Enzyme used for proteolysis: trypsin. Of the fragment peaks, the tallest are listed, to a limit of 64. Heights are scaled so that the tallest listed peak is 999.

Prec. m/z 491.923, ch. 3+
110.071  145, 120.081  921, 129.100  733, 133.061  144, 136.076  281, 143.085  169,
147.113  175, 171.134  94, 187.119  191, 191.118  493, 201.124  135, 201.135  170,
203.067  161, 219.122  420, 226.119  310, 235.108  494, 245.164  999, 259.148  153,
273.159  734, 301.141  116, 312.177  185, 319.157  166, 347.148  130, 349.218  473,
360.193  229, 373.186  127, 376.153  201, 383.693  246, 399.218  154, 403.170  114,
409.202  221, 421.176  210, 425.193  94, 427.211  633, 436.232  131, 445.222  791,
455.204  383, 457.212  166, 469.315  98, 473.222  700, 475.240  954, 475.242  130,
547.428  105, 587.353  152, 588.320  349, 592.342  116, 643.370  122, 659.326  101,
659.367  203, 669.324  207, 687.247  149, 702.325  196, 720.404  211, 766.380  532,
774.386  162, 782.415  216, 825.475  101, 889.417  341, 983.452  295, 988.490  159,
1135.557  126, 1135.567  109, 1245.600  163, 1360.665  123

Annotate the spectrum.
120.081: imm(F); 588.320: y4; 889.417: y7; 136.076: imm(Y); 659.367: y5; 312.177: y2; 1245.600: y10-H2O; 774.386: y6; 988.490: y8; 110.071: imm(H); 475.242: y3; 1135.557: y9; 1360.665: y11

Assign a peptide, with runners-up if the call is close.
LPQFVDDAIYHR
Posterior probability: 0.99

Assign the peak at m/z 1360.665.
The peak at m/z 1360.665 is the ion y11, which here means the last 11 residues (PQFVDDAIYHR), charge 1+.

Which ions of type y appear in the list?
y2, y3, y4, y5, y6, y7, y8, y9 and y11.

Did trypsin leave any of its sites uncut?
None present.